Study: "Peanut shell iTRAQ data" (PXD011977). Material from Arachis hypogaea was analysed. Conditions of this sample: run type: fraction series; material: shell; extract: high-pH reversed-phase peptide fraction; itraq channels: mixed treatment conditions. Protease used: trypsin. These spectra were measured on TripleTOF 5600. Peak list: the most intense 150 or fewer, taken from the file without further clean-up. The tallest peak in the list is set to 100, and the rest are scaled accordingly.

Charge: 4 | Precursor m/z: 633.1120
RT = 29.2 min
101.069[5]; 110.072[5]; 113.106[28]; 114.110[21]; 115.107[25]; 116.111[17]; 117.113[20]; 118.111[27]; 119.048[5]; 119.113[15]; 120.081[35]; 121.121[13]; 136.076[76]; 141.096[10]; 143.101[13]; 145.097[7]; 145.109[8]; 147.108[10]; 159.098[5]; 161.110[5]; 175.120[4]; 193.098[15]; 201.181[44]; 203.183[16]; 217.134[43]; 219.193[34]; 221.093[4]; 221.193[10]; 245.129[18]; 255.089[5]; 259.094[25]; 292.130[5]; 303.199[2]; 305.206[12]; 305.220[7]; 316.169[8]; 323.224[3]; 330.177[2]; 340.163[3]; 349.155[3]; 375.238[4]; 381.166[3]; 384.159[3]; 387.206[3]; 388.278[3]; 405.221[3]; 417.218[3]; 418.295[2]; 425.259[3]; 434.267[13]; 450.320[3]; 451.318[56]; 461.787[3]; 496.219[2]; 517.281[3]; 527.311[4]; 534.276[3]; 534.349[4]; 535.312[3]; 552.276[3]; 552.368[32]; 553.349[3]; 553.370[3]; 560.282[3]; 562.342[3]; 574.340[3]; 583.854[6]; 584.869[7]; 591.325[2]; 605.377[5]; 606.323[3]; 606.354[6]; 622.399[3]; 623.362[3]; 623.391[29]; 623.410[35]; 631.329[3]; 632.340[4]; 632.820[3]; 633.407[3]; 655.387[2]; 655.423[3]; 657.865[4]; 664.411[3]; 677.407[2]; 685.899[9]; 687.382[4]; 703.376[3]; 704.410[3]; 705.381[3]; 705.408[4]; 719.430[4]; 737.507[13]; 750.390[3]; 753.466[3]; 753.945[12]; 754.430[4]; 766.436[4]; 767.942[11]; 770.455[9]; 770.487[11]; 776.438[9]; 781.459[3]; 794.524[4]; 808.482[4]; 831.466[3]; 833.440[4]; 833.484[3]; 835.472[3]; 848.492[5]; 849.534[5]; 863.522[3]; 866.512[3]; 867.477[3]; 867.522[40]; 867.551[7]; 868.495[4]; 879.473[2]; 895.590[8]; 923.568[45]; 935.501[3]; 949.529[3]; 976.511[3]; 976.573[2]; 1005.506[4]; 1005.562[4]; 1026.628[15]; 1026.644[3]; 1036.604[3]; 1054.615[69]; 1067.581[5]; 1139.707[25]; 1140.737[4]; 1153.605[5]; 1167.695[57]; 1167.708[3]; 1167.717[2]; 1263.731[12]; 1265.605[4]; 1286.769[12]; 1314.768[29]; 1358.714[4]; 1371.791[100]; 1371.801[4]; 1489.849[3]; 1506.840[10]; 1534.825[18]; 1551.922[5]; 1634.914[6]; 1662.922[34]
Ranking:
1. (itraq8)-K(itraq8)GEMIFGYQPFATK(itraq8)	65%
2. (itraq8)-K(itraq8)GEMLFGYQPFATK(itraq8)	35%
Leucine and isoleucine cannot be told apart here.
Neutral mass: 2528.419 Da
Peaks accounted for, assuming the first:
451.318  y1
552.368  y2
623.410  y3
770.455  y4
867.522  y5
434.267  y5++
737.507  b1
794.524  b2
923.568  b3
1054.615  b4
1167.695  b5
1314.768  b6
1371.791  b7
1534.825  b8
767.942  b8++
1662.922  b9
534.349  y2-H2O
303.199  y3-H2O++
425.259  y5-H2O++
1036.604  b4-H2O
895.590  a3
1139.707  a5
1286.769  a6
1634.914  a9
193.098  int(GY-CO)
217.134  int(PF-CO)
221.093  int(GY)
245.129  int(PF)
292.130  int(YQ)
496.219  int(FGYQ)
101.069  Imm-Q
136.076  Imm-Y
113.106  reporter
114.110  reporter
115.107  reporter
116.111  reporter
117.113  reporter
118.111  reporter
119.113  reporter
121.121  reporter
553.370  y2 iso1